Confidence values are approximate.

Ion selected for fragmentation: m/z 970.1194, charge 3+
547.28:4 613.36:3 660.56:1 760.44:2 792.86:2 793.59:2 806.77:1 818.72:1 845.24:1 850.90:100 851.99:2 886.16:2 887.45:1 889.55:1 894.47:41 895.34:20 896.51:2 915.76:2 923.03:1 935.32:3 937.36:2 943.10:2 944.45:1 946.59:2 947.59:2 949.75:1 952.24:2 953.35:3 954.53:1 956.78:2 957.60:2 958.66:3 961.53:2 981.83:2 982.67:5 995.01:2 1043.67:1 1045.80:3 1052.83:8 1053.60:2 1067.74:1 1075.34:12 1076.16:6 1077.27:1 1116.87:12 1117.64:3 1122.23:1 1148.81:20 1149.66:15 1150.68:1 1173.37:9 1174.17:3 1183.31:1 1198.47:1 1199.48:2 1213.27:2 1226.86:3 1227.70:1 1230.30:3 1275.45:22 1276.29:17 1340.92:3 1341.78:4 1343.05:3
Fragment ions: y16++ 953.35; y18++ +WG 1075.34; y19++ +F 1148.81; y21++ +GV 1226.86; y22++ +P 1275.45; y22+++ 850.90; y23++ +M 1340.92; y23+++ 894.47; b6 613.36
Best hit: VEMPGVFWGQC(cam)SEIC(cam)GALHSFMPIR [90%]
Calculated mass: 2907.3329 Da; Backbone bonds with an ion: 6 of 24; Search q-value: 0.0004; Source protein: Cytochrome c oxidase subunit 2 (COX2, A0A0G2R561); Neutral mass: 2907.336 Da

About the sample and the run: The sample was obtained from Magallana gigas. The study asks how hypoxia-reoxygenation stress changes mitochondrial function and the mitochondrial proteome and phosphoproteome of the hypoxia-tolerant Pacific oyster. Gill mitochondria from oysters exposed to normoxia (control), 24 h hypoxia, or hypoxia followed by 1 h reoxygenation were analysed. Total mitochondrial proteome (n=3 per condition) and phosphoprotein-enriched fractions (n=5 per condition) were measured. Sample conditions: material: gill mitochondria; extract: phosphoprotein-enriched mitochondrial proteins. Cleaved with trypsin. The fragment scans are low resolution (about ±0.5 m/z).